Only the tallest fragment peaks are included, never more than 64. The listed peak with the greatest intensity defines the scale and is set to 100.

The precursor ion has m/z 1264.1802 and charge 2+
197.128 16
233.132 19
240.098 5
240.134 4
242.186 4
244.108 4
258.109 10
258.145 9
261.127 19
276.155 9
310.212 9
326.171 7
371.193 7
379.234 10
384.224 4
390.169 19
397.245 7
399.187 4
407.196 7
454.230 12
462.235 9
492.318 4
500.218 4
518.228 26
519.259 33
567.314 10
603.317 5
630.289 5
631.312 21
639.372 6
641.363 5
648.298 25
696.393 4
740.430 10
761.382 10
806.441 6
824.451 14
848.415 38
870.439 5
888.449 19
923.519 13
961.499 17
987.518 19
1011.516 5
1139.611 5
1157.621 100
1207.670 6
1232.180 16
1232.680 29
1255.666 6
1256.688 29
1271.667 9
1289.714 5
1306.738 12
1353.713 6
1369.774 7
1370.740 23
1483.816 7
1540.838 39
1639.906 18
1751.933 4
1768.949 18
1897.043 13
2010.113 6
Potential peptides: {"M(+15.99)IEQLKEVGNIVPVISIEGWEK": "99%"}
Modifications: oxidation on M1
Calculated monoisotopic mass: 2526.3404 Da
Explained intensity: 92%
Backbone bonds with an ion: 18 of 21
Source protein: Fe-S oxidoreductase (COPRO5265_1239, B5Y9U8)
Position in protein: 194-215
Taxon: Coprothermobacter proteolyticus
Precursor neutral mass: 2526.346 Da
Order not fixed by the main ion series: M1-I2, P13-V14, E21-K22
Fragment assignments:
y10: 1157.62
y14: 1540.84
y7: 848.42
y4: 519.26
y11: 1256.69
parent-CH4SO^2+i: 1232.68
b4: 518.23
y5: 648.30
b12: 1370.74
b5: 631.31
b8: 987.52
a2: 233.13
b3: 390.17
b2: 261.13
b7: 888.45
y16: 1768.95
y15: 1639.91
y8: 961.50
b2-CH4SO: 197.13
parent-CH4SO^2: 1232.18
b7-CH4SO: 824.45
b8-CH4SO: 923.52
y17: 1897.04
b4-CH4SO: 454.23
b12-CH4SO: 1306.74
b5-CH4SO: 567.31
int. EQ: 258.11
y6: 761.38
y2: 276.16
y2-H2O: 258.15
b11: 1271.67
y3: 462.24
int. IVP: 310.21
int. IEQ: 371.19
y13: 1483.82
y12: 1369.77
b3-CH4SO: 326.17
int. PVIS: 397.25
int. PVISIE: 639.37
b12-NH3: 1353.71
parent-NH3^2: 1255.67
y18: 2010.11
b11-CH4SO: 1207.67
a5: 603.32
y10-H2O: 1139.61
int. EQ-H2O: 240.10
b7-H2O: 870.44
y5-H2O: 630.29
b4-H2O: 500.22
int. GW: 244.11
y16-NH3: 1751.93
int. LK: 242.19
int. VGNI: 384.22

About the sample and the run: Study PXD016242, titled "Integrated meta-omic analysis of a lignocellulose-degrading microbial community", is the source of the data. The proteins had been digested by trypsin. For these measurements the instrument was Q Exactive and fragmentation was done by HCD.